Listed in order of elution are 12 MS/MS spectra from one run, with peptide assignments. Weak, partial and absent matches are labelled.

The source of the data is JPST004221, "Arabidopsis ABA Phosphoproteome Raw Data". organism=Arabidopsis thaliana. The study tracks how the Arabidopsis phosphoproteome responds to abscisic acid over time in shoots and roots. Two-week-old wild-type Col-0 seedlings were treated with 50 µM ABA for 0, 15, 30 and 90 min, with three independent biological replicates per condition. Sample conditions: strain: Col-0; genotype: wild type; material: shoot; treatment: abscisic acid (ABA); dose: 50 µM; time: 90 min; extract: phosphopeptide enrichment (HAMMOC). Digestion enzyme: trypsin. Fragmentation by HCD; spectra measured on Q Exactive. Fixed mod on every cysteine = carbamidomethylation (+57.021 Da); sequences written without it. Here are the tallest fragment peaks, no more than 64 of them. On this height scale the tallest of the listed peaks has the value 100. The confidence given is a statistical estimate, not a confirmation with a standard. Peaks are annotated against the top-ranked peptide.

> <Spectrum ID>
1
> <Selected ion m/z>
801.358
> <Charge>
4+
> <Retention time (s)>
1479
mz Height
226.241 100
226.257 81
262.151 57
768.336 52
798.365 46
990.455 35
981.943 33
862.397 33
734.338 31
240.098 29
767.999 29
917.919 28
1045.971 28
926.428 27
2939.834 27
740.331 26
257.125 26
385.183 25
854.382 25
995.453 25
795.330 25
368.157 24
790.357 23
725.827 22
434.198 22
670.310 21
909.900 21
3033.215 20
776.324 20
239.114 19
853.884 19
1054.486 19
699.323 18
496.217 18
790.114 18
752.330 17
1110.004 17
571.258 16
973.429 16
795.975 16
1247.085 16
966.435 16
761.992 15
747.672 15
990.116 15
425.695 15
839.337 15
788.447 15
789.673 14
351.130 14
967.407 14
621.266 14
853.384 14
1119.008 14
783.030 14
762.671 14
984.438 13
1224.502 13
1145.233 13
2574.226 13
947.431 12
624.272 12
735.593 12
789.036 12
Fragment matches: {"y2": 262.151, "y13^2+": 798.365, "y16^2+": 990.455, "y16-NH3^2+": 981.943, "y14^2+": 862.397, "y12^2+": 734.338, "y15-NH3^2+": 917.919, "y17-NH3^2+": 1045.971, "y15^2+": 926.428, "int. QQQ": 385.183, "y14-NH3^2+ isotope": 854.382, "y26^3+": 995.453, "y12-NH3^2+": 725.827, "y4": 434.198, "y11^2+": 670.310, "y14-NH3^2+": 853.884, "y17^2+": 1054.486, "y6": 699.323, "y18-NH3^2+": 1110.004, "y5": 571.258, "y25^3+": 966.435, "b9": 839.337, "y14-H2O^2+": 853.384, "y24^3+": 947.431}
Potential peptides:
#1 SMSGSGGFQQQQQQQQQQQQQQQHGN[Deamidated]SR (firm)
Molecular formula: C125H196N48O50S
Calculated monoisotopic mass: 3201.3991 Da
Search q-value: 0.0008
Measured neutral mass: 3201.403 Da

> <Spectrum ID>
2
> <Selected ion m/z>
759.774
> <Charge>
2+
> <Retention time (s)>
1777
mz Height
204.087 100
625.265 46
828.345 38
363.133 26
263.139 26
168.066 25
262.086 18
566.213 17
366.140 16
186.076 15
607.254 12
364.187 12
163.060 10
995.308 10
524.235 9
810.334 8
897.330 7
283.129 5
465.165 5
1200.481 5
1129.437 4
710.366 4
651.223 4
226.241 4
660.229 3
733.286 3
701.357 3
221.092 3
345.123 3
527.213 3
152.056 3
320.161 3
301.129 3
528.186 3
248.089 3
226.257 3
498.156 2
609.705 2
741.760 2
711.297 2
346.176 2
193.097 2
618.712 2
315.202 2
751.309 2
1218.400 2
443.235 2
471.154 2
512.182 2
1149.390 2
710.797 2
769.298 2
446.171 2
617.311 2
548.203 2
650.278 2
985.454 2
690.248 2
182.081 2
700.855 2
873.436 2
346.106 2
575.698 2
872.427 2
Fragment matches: {"b8": 995.308, "y5": 524.235, "b8-H3PO4": 897.330, "y2": 283.129, "b12-H2O^2+": 660.229, "b2": 301.129, "b8^2+": 498.156, "y11^2+": 609.705, "b11^2+": 618.712, "b10": 1149.390, "y1": 182.081}
Potential peptides:
#1 YHGHSMS[Phospho]DPGSTY (speculative)
#2 YHGHS[Phospho]MSDPGSTY (speculative)
These differ only in where the modification sits.
Measured neutral mass: 1517.533 Da

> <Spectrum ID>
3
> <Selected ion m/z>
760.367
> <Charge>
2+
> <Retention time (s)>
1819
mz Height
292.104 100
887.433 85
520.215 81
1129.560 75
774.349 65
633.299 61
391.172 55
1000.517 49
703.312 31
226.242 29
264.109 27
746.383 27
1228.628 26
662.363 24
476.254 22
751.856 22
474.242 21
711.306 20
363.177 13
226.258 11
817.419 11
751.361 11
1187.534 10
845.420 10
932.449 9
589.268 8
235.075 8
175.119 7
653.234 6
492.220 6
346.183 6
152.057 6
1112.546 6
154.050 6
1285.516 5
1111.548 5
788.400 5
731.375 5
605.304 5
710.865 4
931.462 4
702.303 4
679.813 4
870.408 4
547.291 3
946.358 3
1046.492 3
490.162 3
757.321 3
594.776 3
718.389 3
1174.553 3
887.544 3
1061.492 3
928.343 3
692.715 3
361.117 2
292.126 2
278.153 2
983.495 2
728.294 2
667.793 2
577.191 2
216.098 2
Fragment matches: {"b3": 292.104, "y8": 887.433, "b5": 520.215, "y10": 1129.560, "y7": 774.349, "b6": 633.299, "b4": 391.172, "y9": 1000.517, "y6": 703.312, "a3": 264.109, "b7": 746.383, "y11": 1228.628, "prec-NH3^2+": 751.856, "y4": 474.242, "a4": 363.177, "b8": 817.419, "prec-H2O^2+": 751.361, "y5": 589.268, "y1": 175.119, "a5": 492.220, "y3": 346.183, "y10-H2O isotope": 1112.546, "y10-H2O": 1111.548, "a6": 605.304, "b9": 931.462, "y8-NH3": 870.408, "b10": 1046.492, "y7-NH3": 757.321, "a7": 718.389, "b11": 1174.553, "y9-NH3": 983.495}
Potential peptides:
#1 N[Ammonia-loss]GHVEIIANDQGNR (fair)
Measured neutral mass: 1518.719 Da

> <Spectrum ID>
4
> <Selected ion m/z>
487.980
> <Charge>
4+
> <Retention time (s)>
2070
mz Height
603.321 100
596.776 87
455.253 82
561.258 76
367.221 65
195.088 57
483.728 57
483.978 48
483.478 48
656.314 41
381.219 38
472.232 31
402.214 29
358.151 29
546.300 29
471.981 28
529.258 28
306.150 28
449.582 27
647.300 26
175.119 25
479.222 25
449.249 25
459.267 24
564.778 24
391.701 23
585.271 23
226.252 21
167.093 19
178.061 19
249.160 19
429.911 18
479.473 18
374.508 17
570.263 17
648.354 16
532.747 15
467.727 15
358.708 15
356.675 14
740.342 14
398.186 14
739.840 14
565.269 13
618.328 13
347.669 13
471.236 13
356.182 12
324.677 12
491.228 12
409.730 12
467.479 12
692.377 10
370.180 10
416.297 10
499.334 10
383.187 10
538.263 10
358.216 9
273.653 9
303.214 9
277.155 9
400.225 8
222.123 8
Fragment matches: {"y10^2+": 596.776, "y9^2+": 561.258, "b2": 195.088, "prec-NH3^4+": 483.728, "prec-NH3^4+ isotope": 483.978, "prec-H2O^4+": 483.478, "b6": 656.314, "prec-CH4SO^4+ isotope": 472.232, "b3": 358.151, "prec-CH4SO^4+": 471.981, "y9-CH4SO^2+": 529.258, "y11^2+": 647.300, "y1": 175.119, "y10-CH4SO^2+": 564.778, "a2": 167.093, "int. YL-CO": 249.160, "y9^3+": 374.508, "y8^2+": 532.747, "b7-NH3": 740.342, "y10^3+": 398.186, "y13^2+": 739.840, "b4": 471.236, "y7^2+": 491.228, "y5": 692.377, "b7-H2O^2+": 370.180, "y3": 416.297, "y4-CH4SO": 499.334, "y4-NH3^2+": 273.653, "y2": 303.214, "int. YL": 277.155}
Potential peptides:
#1 GHYLNATAGT[Dehydrated]CEEM[Oxidation]IKR (good)
Molecular formula: C81H129N25O27S2
Calculated monoisotopic mass: 1947.8931 Da
Measured neutral mass: 1947.891 Da

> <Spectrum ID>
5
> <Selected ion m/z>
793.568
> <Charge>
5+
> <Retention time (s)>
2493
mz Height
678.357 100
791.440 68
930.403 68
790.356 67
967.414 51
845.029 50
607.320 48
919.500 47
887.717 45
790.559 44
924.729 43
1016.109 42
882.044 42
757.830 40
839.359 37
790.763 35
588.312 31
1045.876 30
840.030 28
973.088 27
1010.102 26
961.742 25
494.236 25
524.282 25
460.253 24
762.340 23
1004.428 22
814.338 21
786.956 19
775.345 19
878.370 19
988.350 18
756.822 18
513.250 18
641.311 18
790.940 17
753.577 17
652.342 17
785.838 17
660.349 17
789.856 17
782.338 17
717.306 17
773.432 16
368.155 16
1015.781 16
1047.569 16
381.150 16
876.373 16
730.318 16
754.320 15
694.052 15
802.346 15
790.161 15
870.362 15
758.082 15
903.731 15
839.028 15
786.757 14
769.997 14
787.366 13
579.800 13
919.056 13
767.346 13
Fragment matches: {"b6": 678.357, "b7": 791.440, "y23^3+": 930.403, "prec-NH3^5+ isotope": 790.356, "y21^3+": 845.029, "b5": 607.320, "b8": 919.500, "y22^3+": 887.717, "prec-NH3^5+ 2nd isotope": 790.559, "y25^3+ isotope": 1016.109, "prec-NH3^5+ 3rd isotope": 790.763, "b10^2+": 588.312, "y24^3+": 973.088, "b4": 494.236, "b9^2+": 524.282, "b8^2+": 460.253, "y14^2+": 814.338, "y15^2+": 878.370, "y13^2+": 756.822, "y5": 513.250, "y6": 641.311, "b11^2+": 652.342, "b6-H2O": 660.349, "y14-CH4SO^2+": 782.338, "b7-H2O": 773.432, "y25^3+": 1015.781, "b3": 381.150, "y20^3+": 802.346, "prec-NH3^5+": 790.161, "b10-NH3^2+": 579.800}
Potential peptides:
#1 ENHLLALQQQQQQQQHQQQN[Deamidated]ENSAM[Oxidation]WHQGHGSR (fair)
#2 ENHLLALQQQQQQQQHQQQNEN[Deamidated]SAM[Oxidation]WHQGHGSR (speculative)
These differ only in where the modification sits.
Measured neutral mass: 3962.804 Da

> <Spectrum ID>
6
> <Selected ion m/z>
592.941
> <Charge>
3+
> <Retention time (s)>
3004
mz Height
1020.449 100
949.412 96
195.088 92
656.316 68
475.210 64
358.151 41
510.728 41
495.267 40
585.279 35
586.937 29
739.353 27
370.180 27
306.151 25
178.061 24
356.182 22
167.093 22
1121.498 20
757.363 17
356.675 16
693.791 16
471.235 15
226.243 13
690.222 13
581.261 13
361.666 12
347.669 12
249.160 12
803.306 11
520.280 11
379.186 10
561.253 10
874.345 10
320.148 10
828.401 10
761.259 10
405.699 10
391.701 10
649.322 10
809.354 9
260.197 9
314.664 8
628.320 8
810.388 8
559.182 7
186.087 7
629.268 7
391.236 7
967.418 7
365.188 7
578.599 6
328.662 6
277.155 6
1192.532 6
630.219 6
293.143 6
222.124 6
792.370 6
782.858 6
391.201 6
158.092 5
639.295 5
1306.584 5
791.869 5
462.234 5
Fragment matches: {"y9": 1020.449, "y8": 949.412, "b2": 195.088, "b6": 656.316, "y8^2+": 475.210, "b3": 358.151, "y9^2+": 510.728, "b5": 585.279, "prec-H2O^3+": 586.937, "b7-H2O": 739.353, "b7-H2O^2+": 370.180, "a2": 167.093, "y10": 1121.498, "b7": 757.363, "b13^2+": 693.791, "b4": 471.235, "int. YL-CO": 249.160, "y4": 520.280, "b7^2+": 379.186, "y10^2+": 561.253, "b6-NH3^2+": 320.148, "b8": 828.401, "b8-H2O^2+": 405.699, "y5": 649.322, "y6": 809.354, "y2": 260.197, "a6": 628.320, "b8-H2O": 810.388, "int. NA": 186.087, "b12^2+": 629.268, "y3": 391.236, "b6^2+": 328.662, "int. YL": 277.155, "y11": 1192.532, "b5^2+": 293.143, "y14^2+ isotope": 792.370, "y14-H2O^2+": 782.858, "int. YLN": 391.201, "int. NA-CO": 158.092, "b6-NH3": 639.295, "y12": 1306.584, "y14^2+": 791.869, "int. YLNA": 462.234}
Potential peptides:
#1 GHYLNATAGT[Dehydrated]CEEMIK (tentative)
#2 GHYLNATAGT[Dehydrated]CEEMLK (tentative)
The I/L forms fit the peaks equally well.
Measured neutral mass: 1775.801 Da

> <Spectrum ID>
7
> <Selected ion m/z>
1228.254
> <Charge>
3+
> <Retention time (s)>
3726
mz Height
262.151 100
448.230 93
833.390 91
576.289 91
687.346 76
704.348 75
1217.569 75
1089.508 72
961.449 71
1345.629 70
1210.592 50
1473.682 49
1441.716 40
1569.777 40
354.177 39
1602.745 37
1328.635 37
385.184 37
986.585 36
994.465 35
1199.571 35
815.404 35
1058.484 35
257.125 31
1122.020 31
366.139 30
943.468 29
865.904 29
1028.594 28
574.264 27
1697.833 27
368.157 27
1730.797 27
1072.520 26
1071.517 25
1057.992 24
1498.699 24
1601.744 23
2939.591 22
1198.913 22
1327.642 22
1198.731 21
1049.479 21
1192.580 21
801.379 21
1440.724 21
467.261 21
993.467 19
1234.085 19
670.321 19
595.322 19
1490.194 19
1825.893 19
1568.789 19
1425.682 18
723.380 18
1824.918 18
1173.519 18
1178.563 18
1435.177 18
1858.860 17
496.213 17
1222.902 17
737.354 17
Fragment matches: {"y2": 262.151, "y3": 448.230, "y6": 833.390, "y4": 576.289, "b6": 687.346, "y5": 704.348, "y9": 1217.569, "y8": 1089.508, "y7": 961.449, "y10": 1345.629, "y11": 1473.682, "int. PQQ": 354.177, "y12 isotope": 1602.745, "int. QQQ": 385.184, "b10": 1199.571, "b7": 815.404, "int. QQ": 257.125, "y17^2+": 1122.020, "b8": 943.468, "y13^2+": 865.904, "b5": 574.264, "y13": 1730.797, "b9 isotope": 1072.520, "b9": 1071.517, "y16^2+": 1057.992, "y23^2+": 1498.699, "y12": 1601.744, "b11": 1327.642, "y16-NH3^2+": 1049.479, "y12^2+": 801.379, "b12": 1440.724, "int. PQQI": 467.261, "y19-NH3^2+": 1234.085, "b6-NH3": 670.321, "int. PQQIQ": 595.322, "y23-NH3^2+": 1490.194, "b13": 1568.789, "y22-H2O^2+": 1425.682, "int. PQQIQQ": 723.380, "b15": 1824.918, "y18^2+": 1178.563, "y14": 1858.860, "y11^2+": 737.354}
Potential peptides:
#1 GYPQQIQQQQQLQQQQQ[Deamidated]QQQQQQEQQWSR (tentative)
#2 GYPQQIQQQQQLQQQQQQ[Deamidated]QQQQQEQQWSR (speculative)
#3 GYPQQIQQQQQLQQ[Deamidated]QQQQQQQQQEQQWSR (speculative)
#4 GYPQQIQQQQQLQQQQ[Deamidated]QQQQQQQEQQWSR (speculative)
These differ only in where the modification sits.
Measured neutral mass: 3681.740 Da

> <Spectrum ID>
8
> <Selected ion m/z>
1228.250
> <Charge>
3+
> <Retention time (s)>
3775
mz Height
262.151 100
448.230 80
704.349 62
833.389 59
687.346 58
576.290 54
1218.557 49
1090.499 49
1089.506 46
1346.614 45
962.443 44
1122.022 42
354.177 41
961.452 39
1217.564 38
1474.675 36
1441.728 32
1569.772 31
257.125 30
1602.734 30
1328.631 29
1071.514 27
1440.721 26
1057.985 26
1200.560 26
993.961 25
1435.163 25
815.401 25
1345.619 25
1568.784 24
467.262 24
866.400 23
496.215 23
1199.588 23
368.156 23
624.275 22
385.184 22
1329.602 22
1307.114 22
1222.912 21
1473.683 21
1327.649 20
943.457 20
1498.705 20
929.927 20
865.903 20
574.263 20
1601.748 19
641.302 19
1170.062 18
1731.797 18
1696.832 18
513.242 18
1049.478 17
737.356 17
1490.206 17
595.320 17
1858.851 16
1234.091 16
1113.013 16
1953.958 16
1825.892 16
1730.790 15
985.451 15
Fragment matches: {"y2": 262.151, "y3": 448.230, "y5": 704.349, "y6": 833.389, "b6": 687.346, "y4": 576.290, "y9 isotope": 1218.557, "y8": 1089.506, "y10": 1346.614, "y17^2+": 1122.022, "int. PQQ": 354.177, "y7": 961.452, "y9": 1217.564, "y11": 1474.675, "b12 isotope": 1441.728, "int. QQ": 257.125, "y12": 1602.734, "b9": 1071.514, "b12": 1440.721, "y16^2+": 1057.985, "y9-NH3": 1200.560, "y15^2+": 993.961, "b7": 815.401, "b13": 1568.784, "int. PQQI": 467.262, "y13^2+ isotope": 866.400, "b10": 1199.588, "int. QQQ": 385.184, "y10-NH3": 1329.602, "b11": 1327.649, "b8": 943.457, "y23^2+": 1498.705, "y14^2+": 929.927, "y13^2+": 865.903, "b5": 574.263, "y18-NH3^2+": 1170.062, "y27^2+": 1731.797, "b14": 1696.832, "int. QQQQ": 513.242, "y16-NH3^2+": 1049.478, "y23-NH3^2+": 1490.206, "int. PQQIQ": 595.320, "y14": 1858.851, "y19-NH3^2+": 1234.091, "y17-H2O^2+": 1113.013, "y13": 1730.790, "y15-NH3^2+": 985.451}
Potential peptides:
#1 GYPQQIQQQQQLQQQQQQQQ[Deamidated]QQQEQQWSR (speculative)
#2 GYPQQIQQQQQLQQQQQQQQQ[Deamidated]QQEQQWSR (speculative)
#3 GYPQQIQQQQQLQQQQQQQQQQ[Deamidated]QEQQWSR (speculative)
#4 GYPQQIQQQQQLQQQQQQQ[Deamidated]QQQQEQQWSR (speculative)
These differ only in where the modification sits.
Measured neutral mass: 3681.728 Da

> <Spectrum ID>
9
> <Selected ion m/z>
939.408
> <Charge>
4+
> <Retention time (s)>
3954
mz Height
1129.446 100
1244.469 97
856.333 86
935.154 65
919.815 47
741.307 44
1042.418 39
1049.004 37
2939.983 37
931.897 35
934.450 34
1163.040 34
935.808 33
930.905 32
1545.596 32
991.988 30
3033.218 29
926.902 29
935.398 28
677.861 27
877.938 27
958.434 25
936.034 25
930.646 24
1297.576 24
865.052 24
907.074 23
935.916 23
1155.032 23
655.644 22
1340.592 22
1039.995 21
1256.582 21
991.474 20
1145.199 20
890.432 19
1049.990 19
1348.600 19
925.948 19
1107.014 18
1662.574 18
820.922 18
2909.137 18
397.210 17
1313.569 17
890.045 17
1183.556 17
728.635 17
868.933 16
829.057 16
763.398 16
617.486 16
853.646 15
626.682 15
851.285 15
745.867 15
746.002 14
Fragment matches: {"y9": 1129.446, "y10": 1244.469, "y7": 856.333, "prec-NH3^4+": 935.154, "y6": 741.307, "y8": 1042.418, "b18^2+": 934.450, "b23^2+": 1163.040, "prec-NH3^4+ isotope": 935.398, "b13^2+": 677.861, "b20-NH3^2+": 1039.995, "b19^2+": 991.474, "b26-NH3^2+": 1348.600, "b18-NH3^2+": 925.948, "y3": 397.210, "b25^2+": 1313.569, "b17-NH3^2+": 868.933, "b15^2+": 763.398}
Potential peptides:
#1 EANKKPPLAQGGYGNNNNNNN[Deamidated]GGWDSWDNDDSYK (speculative)
#2 EANKKPPLAQGGYGNNNNNN[Deamidated]NGGWDSWDNDDSYK (speculative)
#3 EANKKPPLAQGGYGNN[Deamidated]NNNNNGGWDSWDNDDSYK (speculative)
#4 EANKKPPLAQGGYGNNN[Deamidated]NNNNGGWDSWDNDDSYK (speculative)
These differ only in where the modification sits.
Measured neutral mass: 3753.603 Da

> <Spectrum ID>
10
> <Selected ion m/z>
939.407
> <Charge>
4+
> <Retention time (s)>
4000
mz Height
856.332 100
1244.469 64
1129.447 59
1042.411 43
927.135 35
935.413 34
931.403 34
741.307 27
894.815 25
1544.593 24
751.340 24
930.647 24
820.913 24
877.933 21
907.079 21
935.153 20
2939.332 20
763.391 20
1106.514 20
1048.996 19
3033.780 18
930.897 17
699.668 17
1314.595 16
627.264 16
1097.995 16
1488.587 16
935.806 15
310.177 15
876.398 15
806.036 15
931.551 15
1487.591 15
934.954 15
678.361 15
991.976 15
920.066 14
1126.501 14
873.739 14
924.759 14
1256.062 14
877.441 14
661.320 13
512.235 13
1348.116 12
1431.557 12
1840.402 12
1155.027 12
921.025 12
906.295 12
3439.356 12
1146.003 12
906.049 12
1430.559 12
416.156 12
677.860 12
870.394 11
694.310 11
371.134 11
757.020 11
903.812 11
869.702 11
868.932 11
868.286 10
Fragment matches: {"y7": 856.332, "y10": 1244.469, "y9": 1129.447, "y8": 1042.411, "y6": 741.307, "y13": 1544.593, "b16^2+": 820.913, "b17^2+": 877.933, "prec-NH3^4+": 935.153, "b15^2+": 763.391, "b20^2+": 1048.996, "b20^3+": 699.668, "y5": 627.264, "y12 isotope": 1488.587, "y2": 310.177, "b9-H2O": 931.551, "y12": 1487.591, "b18^2+": 934.954, "b13^2+ isotope": 678.361, "b19^2+": 991.976, "b24^2+": 1256.062, "y4": 512.235, "b26-H2O^2+": 1348.116, "y11 isotope": 1431.557, "y11": 1430.559, "int. WDN": 416.156, "b13^2+": 677.860, "b17-H2O^2+": 868.932}
Potential peptides:
#1 EANKKPPLAQGGYGNN[Deamidated]NNNNNGGWDSWDNDDSYK (fair)
#2 EANKKPPLAQGGYGNNN[Deamidated]NNNNGGWDSWDNDDSYK (speculative)
#3 EANKKPPLAQGGYGNNNN[Deamidated]NNNGGWDSWDNDDSYK (speculative)
#4 EANKKPPLAQGGYGN[Deamidated]NNNNNNGGWDSWDNDDSYK (speculative)
These differ only in where the modification sits.
Measured neutral mass: 3753.599 Da

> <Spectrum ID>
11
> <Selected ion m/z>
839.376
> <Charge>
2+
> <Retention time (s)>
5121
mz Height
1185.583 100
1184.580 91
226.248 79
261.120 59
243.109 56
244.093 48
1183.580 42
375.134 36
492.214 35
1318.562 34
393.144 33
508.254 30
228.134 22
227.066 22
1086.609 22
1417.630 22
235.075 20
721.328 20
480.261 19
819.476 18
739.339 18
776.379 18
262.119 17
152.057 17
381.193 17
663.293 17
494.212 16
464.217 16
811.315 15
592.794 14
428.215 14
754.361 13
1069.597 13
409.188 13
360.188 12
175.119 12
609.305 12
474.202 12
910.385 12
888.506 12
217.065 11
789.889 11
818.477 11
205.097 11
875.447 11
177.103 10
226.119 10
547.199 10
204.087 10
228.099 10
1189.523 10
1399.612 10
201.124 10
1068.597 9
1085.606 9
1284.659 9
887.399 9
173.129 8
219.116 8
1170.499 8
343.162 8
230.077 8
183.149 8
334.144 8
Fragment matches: {"y2": 261.120, "y2-H2O": 243.109, "y2-NH3": 244.093, "b12": 1318.562, "b5": 508.254, "b13": 1417.630, "a5": 480.261, "b3": 262.119, "a4": 381.193, "b7-H2O": 754.361, "b4": 409.188, "y3": 360.188, "b6": 609.305, "b2": 205.097, "a2": 177.103, "b11": 1189.523, "b13-H2O": 1399.612, "b8": 887.399, "y10": 1170.499, "y3-NH3": 343.162}
Potential peptides:
#1 GFGFVTYDSSQEVQN (firm)
Molecular formula: C74H104N18O27
Calculated monoisotopic mass: 1676.7318 Da
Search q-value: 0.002
Measured neutral mass: 1676.737 Da

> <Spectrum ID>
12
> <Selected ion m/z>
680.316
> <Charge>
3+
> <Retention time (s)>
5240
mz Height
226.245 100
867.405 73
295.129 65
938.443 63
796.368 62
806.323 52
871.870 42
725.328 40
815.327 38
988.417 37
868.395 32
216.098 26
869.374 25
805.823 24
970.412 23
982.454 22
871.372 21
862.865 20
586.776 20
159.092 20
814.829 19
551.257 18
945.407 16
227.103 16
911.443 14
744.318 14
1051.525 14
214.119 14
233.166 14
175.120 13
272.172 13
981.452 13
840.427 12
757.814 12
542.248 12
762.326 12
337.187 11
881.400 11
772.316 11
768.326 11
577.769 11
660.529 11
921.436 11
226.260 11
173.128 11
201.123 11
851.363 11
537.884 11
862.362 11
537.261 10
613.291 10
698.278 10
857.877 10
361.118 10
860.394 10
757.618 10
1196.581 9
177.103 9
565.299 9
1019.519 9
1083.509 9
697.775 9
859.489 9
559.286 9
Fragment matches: {"y7": 867.405, "y8": 938.443, "y6": 796.368, "y5": 725.328, "b8": 988.417, "b8-H2O": 970.412, "b10^2+": 586.776, "imm(W)": 159.092, "b9^2+": 551.257, "b6-H2O": 744.318, "y9": 1051.525, "int. AAA": 214.119, "b9-H2O^2+": 542.248, "b6": 762.326, "y2": 337.187, "b10-H2O^2+": 577.769, "b11-H2O^2+": 613.291, "b3": 361.118, "y4": 565.299}
Potential peptides:
#1 EACKWSPELAAACEVW[Trp->Kynurenin]K (good)
Molecular formula: C89H135N23O28S2
Calculated monoisotopic mass: 2037.9288 Da
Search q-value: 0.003
Measured neutral mass: 2037.926 Da